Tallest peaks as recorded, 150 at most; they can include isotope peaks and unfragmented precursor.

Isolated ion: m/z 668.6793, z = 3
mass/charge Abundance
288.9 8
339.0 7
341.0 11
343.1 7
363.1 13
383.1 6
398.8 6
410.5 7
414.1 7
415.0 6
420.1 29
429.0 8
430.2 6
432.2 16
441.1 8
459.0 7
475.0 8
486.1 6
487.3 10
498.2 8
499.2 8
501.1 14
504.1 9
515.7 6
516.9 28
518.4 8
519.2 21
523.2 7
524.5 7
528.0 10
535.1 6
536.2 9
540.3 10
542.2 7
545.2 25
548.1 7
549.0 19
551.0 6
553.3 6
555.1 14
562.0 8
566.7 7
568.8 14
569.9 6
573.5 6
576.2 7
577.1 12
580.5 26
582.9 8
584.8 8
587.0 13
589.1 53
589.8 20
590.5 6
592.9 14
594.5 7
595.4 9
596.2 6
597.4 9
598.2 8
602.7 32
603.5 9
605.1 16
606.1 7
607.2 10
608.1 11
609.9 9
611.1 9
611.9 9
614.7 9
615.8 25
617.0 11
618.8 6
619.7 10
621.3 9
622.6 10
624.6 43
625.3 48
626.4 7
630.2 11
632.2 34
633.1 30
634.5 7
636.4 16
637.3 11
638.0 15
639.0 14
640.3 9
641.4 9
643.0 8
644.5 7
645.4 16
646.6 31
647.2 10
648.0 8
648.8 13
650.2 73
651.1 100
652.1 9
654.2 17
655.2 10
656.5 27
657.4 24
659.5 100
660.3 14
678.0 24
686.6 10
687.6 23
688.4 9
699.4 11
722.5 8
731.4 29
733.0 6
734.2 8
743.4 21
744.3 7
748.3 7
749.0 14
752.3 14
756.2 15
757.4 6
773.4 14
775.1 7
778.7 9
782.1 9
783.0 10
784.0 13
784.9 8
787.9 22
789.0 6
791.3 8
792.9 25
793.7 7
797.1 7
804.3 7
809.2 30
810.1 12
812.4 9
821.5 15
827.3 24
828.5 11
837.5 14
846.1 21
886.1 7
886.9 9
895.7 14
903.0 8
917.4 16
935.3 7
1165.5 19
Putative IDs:
  AQQLTLTAPEM(ox)TALVGGMR (high)
Modifications: oxidation on M11; Chemical formula: C84H146N24O28S2; Explained intensity: 21%; Backbone bonds with an ion: 11 of 18; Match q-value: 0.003; Source protein: Catalase-peroxidase 1 (katG1, Q7A978); Position in protein: 599-617; Organism: Escherichia coli; Precursor neutral mass: 2003.016 Da
Peaks accounted for: y3 at 363.1; y4 at 420.1; b4 at 441.1; y5 at 519.2; b5 at 542.2; y11++ at 589.1; y12++ at 625.3; y6 at 632.2; b12++ at 651.1; b14++ at 743.4; b7 at 756.2; b7 13C at 757.4; b15++ at 792.9; y8 at 804.3; b16++ at 821.5; b8 at 827.3; b8 13C at 828.5; y17++ at 903.0

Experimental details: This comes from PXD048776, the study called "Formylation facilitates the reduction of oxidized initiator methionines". Organism: Escherichia coli. Recorded for this sample: method: C18 nanoLC, Orbitrap Fusion Lumos, positive mode, DDA CID. For digestion, trypsin was used. MS2 fragmentation method: CID. MS2 resolution: low (0.5 m/z tolerance).